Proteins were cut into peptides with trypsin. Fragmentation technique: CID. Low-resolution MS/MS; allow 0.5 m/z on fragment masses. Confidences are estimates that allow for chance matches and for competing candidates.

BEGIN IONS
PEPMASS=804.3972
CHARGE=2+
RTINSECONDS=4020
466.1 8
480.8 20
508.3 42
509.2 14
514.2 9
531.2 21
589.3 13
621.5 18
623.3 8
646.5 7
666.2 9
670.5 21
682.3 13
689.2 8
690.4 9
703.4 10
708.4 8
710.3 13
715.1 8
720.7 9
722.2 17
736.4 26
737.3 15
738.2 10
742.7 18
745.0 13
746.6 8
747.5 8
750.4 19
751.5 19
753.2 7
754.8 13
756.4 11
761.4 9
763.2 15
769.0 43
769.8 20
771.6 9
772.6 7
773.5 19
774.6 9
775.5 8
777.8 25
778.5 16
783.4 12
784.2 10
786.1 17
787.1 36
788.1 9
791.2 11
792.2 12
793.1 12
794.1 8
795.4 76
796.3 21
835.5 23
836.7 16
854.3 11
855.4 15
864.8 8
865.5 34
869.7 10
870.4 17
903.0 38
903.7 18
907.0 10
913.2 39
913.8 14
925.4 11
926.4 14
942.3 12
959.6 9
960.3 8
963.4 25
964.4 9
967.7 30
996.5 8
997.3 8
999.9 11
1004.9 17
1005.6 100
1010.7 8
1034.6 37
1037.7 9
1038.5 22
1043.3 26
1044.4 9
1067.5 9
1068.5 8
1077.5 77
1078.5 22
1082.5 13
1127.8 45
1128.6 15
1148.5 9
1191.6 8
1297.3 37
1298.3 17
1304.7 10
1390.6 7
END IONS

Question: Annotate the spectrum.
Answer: y5 (589.3); y6 (736.4); y7 (835.5); y8 (963.4); y9 (1077.5); y11 (1304.7); b5 (531.2); b10 (1148.5); b12 (1390.6); b5-17 (514.2); b8-18 (854.3); b8-17 (855.4); p-18^2 (795.4); y6 13C (737.3); y7 13C (836.7); y8 13C (964.4); y9 13C (1078.5)

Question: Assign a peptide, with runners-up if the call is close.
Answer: TSDNINQVFEEIAK (confident, 99%)